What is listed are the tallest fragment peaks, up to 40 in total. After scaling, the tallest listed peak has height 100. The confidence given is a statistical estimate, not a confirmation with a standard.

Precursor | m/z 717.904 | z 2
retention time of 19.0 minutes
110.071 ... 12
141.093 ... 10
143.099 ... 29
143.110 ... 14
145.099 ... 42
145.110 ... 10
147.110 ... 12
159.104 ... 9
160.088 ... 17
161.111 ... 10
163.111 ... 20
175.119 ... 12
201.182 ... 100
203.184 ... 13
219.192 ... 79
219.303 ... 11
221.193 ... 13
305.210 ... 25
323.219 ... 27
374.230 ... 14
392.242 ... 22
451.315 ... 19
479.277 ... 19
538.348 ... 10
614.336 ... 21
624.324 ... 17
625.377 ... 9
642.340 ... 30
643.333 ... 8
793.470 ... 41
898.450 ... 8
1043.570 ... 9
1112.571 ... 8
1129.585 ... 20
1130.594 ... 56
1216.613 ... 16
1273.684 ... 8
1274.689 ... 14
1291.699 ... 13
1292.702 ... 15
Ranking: {"(+304.21)-SSYPASSK(+304.21)": "99%"}
Chemical formula: C49[13C]14H103N15[15N]2O20
Theoretical neutral mass: 1433.7976 Da
Explained intensity: 26%
Backbone bonds with an ion: 6 of 7
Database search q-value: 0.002
Protein: UDP-glucuronosyltransferase 2C1 (C7M84_001310, A0A3R7MDU6)
Peptide ends: one end was not made by the enzyme
Peak annotations:
y5	793.470
b3	642.340
intact tag	305.210
b1	392.242
a3	614.336
b2	479.277
y1	451.315
b3-18	624.324
y2	538.348
y7	1043.570
y3	625.377

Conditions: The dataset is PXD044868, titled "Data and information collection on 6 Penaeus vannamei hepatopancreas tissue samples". The sample is from Penaeus vannamei. Conditions of this sample: material: hepatopancreas; treatment: white spot syndrome virus infection; time: 12 h post infection. Enzyme used for proteolysis: trypsin. The instrument was Q Exactive HF.